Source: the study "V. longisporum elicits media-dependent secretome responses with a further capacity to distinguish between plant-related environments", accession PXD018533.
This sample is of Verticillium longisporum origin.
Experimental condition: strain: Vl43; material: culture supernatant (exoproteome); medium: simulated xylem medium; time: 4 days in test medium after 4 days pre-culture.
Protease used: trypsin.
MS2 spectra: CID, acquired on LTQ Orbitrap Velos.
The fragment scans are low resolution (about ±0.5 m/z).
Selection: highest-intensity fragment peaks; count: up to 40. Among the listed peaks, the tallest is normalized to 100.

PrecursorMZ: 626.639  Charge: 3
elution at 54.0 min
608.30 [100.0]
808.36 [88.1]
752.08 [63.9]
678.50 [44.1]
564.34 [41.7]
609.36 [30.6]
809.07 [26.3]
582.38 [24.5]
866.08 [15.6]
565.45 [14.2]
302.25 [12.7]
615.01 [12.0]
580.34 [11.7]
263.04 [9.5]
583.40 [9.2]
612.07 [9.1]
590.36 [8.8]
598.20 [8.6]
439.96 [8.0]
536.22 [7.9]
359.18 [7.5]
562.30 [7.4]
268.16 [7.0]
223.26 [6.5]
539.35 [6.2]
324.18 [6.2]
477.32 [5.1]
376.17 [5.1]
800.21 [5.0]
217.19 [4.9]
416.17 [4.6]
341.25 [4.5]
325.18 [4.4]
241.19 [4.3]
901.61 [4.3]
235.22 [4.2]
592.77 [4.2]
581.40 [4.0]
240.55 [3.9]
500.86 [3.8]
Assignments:
- y8++, 500.86
- y9++ +A, 536.22
- y10++ +L, 592.77
- y12++ +NG, 678.50
- y13++ +F, 752.08
- y14++ +L, 808.36
- y15++ +D, 866.08
- b2 +FD, 263.04
- b3 +L, 376.17
- b8++, 439.96
- a2, 235.22
Rank 1: FDLFNGLAVETEEHTR (secure, 99%)
Modified residues: none | Monoisotopic mass: 1876.8955 Da | Matched intensity: 39% | Protein match: Inhibitor I9 domain-containing protein (HYQ45_007083, A0A8I2ZPN5) | Protein's organism: Verticillium longisporum | Neutral mass: 1876.895 Da | Order taken from the database: N5-G6, V9-R16